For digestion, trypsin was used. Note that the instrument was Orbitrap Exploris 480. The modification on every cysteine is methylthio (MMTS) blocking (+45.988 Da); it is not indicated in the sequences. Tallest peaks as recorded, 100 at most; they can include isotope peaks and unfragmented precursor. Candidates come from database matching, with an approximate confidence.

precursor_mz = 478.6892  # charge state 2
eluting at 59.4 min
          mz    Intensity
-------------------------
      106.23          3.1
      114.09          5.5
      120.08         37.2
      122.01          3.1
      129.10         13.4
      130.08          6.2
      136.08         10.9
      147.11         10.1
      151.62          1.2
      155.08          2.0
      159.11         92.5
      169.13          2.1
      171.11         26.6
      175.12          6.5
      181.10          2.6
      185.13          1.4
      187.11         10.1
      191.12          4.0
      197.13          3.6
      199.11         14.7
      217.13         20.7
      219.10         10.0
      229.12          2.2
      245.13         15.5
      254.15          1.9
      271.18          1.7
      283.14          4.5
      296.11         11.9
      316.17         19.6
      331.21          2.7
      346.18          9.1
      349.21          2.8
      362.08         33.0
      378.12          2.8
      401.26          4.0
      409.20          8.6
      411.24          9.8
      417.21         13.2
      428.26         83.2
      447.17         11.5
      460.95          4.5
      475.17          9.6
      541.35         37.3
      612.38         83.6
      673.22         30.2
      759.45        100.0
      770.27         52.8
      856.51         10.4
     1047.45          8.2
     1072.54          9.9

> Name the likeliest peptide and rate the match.
1) SVPCDLCK (0.98)

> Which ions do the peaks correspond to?
| m/z | ion |
|---|---|
| 129.10 | y1-H2O |
| 147.11 | y1 |
| 159.11 | a2 |
| 187.11 | b2 |
| 296.11 | y2 |
| 362.08 | internal PCD |
| 378.12 | internal CDL |
| 409.20 | y3 |
| 475.17 | internal PCDL |
| 673.22 | y5 |
| 770.27 | y6 |
Likely co-fragmented peptide: TPFALPVGR (2+), giving y1 175.12, b2 199.11, y3 331.21, b3 346.18, b4 417.21, y4 428.26, y5 541.35, y6 612.38, y7 759.45